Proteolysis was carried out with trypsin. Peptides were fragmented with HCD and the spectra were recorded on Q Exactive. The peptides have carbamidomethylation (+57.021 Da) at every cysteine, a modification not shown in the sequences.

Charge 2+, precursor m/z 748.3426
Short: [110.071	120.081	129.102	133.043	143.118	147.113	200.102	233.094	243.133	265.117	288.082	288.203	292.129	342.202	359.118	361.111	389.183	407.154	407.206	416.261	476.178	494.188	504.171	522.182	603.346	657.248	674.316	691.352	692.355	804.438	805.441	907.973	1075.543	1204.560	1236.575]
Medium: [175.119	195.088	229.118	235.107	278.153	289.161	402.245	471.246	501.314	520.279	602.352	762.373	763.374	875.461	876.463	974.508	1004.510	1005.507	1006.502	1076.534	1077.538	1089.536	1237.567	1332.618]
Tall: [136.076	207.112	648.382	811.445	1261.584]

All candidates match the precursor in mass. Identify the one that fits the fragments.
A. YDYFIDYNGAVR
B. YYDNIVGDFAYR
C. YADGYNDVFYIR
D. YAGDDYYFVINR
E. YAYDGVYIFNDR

Option: D; peptide: YAGDDYYFVINR. b and y ion matches: 3 for A, 2 for B, 7 for C, 15 for D and 4 for E.

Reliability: strong, 90%
Peak identities:
ion	m/z
Imm-F	120.081
Imm-Y	136.076
y1+	175.119
a2+	207.112
b2+	235.107
int GDD	288.082
y2+	289.161
b3+	292.129
int AGDD	359.118
y3+	402.245
b4+	407.154
a5+	494.188
y4+	501.314
b5-H2O+	504.171
b5+	522.182
y5+	648.382
y6+	811.445
y7+	974.508
y8+	1089.536
y9+	1204.560
y10+	1261.584
y11+	1332.618